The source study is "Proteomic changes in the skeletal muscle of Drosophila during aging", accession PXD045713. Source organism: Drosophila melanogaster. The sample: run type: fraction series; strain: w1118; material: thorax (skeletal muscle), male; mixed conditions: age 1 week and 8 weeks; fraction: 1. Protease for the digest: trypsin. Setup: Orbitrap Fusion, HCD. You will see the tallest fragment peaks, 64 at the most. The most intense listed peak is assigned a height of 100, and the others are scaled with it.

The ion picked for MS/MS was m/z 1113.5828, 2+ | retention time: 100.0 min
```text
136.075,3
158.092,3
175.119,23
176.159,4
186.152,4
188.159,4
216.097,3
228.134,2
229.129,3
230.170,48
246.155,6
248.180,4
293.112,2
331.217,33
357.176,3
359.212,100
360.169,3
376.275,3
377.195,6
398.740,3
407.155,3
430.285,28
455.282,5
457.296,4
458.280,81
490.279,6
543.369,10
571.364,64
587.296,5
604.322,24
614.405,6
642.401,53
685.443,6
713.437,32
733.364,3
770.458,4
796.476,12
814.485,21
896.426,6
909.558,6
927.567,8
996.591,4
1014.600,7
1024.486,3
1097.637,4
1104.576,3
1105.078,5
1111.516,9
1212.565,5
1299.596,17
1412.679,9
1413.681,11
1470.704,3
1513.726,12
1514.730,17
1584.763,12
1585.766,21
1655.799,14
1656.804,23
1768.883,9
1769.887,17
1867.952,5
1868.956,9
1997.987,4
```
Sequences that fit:
1) [TMT6plex]-EVLAATLSTSQYENLMAR: 99%
Molecular formula: C93[13C]4H161N24[15N]O32S | Theoretical neutral mass: 2225.1565 Da | Mass error: -2.4 ppm | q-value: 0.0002 | Observed mass: 2225.151 Da
Peak labels: 136.075 = immonium Y, 158.092 = y1-NH3, 175.119 = y1, 216.097 = int(SQ), 228.134 = int(NL), 229.129 = y2-NH3, 230.170 = whole tag, 246.155 = y2, 293.112 = int(YE), 331.217 = a1, 357.176 = int(ENL), 359.212 = b1, 360.169 = y3-NH3, 377.195 = y3, 407.155 = int(YEN), 430.285 = a2, 458.280 = b2, 490.279 = y4, 543.369 = a3, 571.364 = b3, 587.296 = y5-NH3, 604.322 = y5, 614.405 = a4, 642.401 = b4, 685.443 = a5, 713.437 = b5, 733.364 = y6, 796.476 = b6-H2O, 814.485 = b6, 896.426 = y7, 909.558 = b7-H2O, 927.567 = b7, 996.591 = b8-H2O, 1014.600 = b8, 1024.486 = y8, 1097.637 = b9-H2O, 1104.576 = precursor-H2O++, 1105.078 = precursor-NH3++, 1111.516 = y9, 1212.565 = y10, 1299.596 = y11, 1412.679 = y12, 1413.681 = y12 isotope, 1513.726 = y13, 1514.730 = y13 isotope, 1584.763 = y14, 1585.766 = y14 isotope, 1655.799 = y15, 1656.804 = y15 isotope, 1768.883 = y16, 1769.887 = y16 isotope, 1867.952 = y17, 1868.956 = y17 isotope